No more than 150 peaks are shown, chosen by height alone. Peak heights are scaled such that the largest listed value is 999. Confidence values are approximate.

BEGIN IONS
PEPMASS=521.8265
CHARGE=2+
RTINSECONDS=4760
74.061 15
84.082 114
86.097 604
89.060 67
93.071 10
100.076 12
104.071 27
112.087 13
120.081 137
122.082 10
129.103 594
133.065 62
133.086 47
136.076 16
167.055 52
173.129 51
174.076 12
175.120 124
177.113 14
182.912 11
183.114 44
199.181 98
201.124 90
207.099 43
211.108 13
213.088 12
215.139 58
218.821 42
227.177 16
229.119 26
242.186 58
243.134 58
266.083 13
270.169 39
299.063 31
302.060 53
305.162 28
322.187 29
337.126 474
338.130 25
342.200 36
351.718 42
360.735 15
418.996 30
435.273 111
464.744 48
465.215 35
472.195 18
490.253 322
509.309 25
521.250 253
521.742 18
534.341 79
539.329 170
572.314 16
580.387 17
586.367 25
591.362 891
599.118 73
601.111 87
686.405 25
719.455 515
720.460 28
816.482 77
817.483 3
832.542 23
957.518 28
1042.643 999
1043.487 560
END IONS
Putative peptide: [-17.0265]-QVIKGVLFR
Probability correct: 99%
Precursor mass error: +4.7 ppm
Matched intensity: 49%
Source protein: Putative lipid scramblase CLPTM1 (CLPTM1, O96005)
Residues: 54-62
Fragment matches:
84.082	imm(K-NH3)
86.097	imm(L/I)
112.087	imm(R-NH3)
120.081	imm(F)
175.120	y1
183.114	a2
211.108	b2
305.162	y2-NH3
322.187	y2
351.718	y6-NH3++
435.273	y3
509.309	b5
534.341	y4
591.362	y5
719.455	y6
720.460	y6 iso1
832.542	y7
1042.643	prec

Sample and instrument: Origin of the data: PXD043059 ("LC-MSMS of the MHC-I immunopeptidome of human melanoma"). The analysed material came from Homo sapiens. Conditions of this sample: extract: MHC class I immunoprecipitated peptides. The analysis was done without digesting the sample with a protease. These spectra were measured on orbitrap.